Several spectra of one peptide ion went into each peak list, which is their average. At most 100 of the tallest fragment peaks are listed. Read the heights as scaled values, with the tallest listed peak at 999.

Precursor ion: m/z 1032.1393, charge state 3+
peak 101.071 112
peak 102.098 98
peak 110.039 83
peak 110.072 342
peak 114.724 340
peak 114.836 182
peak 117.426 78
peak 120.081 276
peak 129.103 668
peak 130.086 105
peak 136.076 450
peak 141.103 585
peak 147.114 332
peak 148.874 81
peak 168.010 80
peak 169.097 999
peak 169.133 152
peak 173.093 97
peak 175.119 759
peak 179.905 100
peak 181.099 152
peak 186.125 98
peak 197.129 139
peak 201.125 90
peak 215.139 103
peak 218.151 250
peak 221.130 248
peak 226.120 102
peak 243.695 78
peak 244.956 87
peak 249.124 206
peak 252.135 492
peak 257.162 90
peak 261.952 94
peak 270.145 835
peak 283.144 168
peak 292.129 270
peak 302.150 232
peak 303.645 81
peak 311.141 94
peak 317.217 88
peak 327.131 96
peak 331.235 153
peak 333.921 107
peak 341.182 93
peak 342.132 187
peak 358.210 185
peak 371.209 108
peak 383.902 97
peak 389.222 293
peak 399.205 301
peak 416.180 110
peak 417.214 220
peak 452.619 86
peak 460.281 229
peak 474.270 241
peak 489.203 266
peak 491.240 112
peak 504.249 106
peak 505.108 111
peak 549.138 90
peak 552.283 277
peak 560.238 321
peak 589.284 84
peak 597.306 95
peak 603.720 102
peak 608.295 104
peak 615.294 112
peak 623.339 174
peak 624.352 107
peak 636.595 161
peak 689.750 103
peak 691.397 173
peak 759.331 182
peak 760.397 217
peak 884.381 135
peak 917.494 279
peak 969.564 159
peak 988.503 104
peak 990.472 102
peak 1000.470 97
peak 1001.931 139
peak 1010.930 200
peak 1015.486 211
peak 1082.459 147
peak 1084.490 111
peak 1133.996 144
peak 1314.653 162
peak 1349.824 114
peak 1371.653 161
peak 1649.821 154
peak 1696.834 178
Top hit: PATFYQM(ox)QDN(deam)GKPVEGHASQMHYELAK
Certainty: 98%
Mods: oxidation on M7 and deamidation on N10
Chemical formula: C135H200N36O44S2
Calculated mass: 3093.3961 Da
Share of listed intensity explained: 47%
Bond coverage: 13 of 26
From protein: Lipopolysaccharide export system protein LptA (lptA, P0ADV1)
Location: 92-118
Order not fixed by the main ion series: P1-A2, Y5-K12, P13-E15, A18-M21
Assigned peaks: 169.097 is b2; 270.145 is b3; 129.103 is y1-H2O; 141.103 is a2; 252.135 is b3-H2O; 136.076 is imm. Y; 110.072 is imm. H; 147.114 is y1; 560.238 is int. QMHY; 399.205 is b4-H2O; 389.222 is a4; 120.081 is imm. F; 218.151 is y2; 460.281 is y4; 417.214 is b4; 760.397 is y6; 1696.834 is y15; 623.339 is y5; 1314.653 is y11; 1371.653 is y12; 331.235 is y3; 101.071 is imm. Q; 416.180 is int. DN(deam)GK; 624.352 is y5 13C; 130.086 is y1-NH3; 990.472 is y18-NH3++; 201.125 is y2-NH3; 589.284 is y10++

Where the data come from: Sample organism: Escherichia coli. MS/MS fragmentation: HCD.